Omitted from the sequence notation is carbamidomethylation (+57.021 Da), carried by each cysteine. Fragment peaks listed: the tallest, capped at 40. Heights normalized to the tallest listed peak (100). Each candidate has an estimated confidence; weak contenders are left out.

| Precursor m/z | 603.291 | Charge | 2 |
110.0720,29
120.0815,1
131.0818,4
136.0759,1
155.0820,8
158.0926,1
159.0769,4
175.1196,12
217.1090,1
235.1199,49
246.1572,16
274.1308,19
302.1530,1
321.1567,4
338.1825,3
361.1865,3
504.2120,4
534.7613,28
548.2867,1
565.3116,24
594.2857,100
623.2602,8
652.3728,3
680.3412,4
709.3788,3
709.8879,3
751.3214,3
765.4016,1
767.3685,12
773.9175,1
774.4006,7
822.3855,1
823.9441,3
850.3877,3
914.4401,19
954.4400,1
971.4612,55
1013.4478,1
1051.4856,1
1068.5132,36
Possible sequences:
1. HPGFSDQVYR, probability 0.99
PTMs: none; Chemical formula: C54H76N16O16; Calculated mass: 1204.5625 Da; Share of listed intensity explained: 89%; Bond coverage: 8 of 9; Protein's organism: Homo sapiens; Precursor neutral mass: 1204.567 Da; Order taken from the database: Q7-V8
Peak annotations: 594.2857 -> prec-H2O²⁺; 971.4612 -> y8; 235.1199 -> b2; 1068.5132 -> y9; 110.0720 -> immonium H; 534.7613 -> y9²⁺; 565.3116 -> y4; 274.1308 -> b3-H2O; 914.4401 -> y7; 175.1196 -> y1; 767.3685 -> y6; 155.0820 -> int(PG); 623.2602 -> b6-H2O; 680.3412 -> y5; 321.1567 -> y2-NH3; 504.2120 -> int(PGFSD); 751.3214 -> b7-H2O; 850.3877 -> b8-H2O; 338.1825 -> y2; 120.0815 -> immonium F; 302.1530 -> int(PGF); 158.0926 -> y1-NH3; 1013.4478 -> b9-H2O; 548.2867 -> y4-NH3; 217.1090 -> b2-H2O; 1051.4856 -> y9-NH3; 954.4400 -> y8-NH3; 136.0759 -> immonium Y

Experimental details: Organism: Homo sapiens. Fragmentation: HCD.